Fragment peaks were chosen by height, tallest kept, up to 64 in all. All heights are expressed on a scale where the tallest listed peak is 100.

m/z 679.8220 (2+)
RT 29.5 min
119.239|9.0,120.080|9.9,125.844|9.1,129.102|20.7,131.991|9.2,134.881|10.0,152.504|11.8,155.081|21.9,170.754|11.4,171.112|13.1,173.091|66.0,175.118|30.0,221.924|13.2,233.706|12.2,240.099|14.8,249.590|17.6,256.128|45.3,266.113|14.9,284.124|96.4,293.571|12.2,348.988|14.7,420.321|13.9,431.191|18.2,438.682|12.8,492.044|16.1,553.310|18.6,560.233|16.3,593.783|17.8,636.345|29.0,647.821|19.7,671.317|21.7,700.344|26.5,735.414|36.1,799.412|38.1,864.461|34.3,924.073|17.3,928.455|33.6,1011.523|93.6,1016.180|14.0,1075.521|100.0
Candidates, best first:
1. (+26)-EQFEVM(ox)SYKR | strong
Error: -3.1 ppm; Share of listed intensity explained: 65%; Bond coverage: 6 of 9; Observed mass: 1357.629 Da; Order not shown by the fragments: E1-Q2, S7-K9
Assignments: 175.12 y1, 553.31 y4, 700.34 y5, 799.41 y6, 928.46 y7, 1075.52 y8, 284.12 b2, 431.19 b3, 560.23 b4, 636.35 y5-64, 735.41 y6-64, 864.46 y7-64, 1011.52 y8-64, 593.78 y9-17(2+), 266.11 b2-18, 256.13 a2, 647.82 precursor-64(2+), 120.08 imm(F)

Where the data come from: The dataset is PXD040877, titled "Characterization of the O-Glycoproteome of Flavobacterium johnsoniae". The sample derives from Flavobacterium johnsoniae UW101. Recorded for this sample: strain: UW101; extract: SDS-PAGE gel bands, trypsin digest. Protease for the digest: trypsin. Analysis was carried out on Orbitrap Fusion Lumos.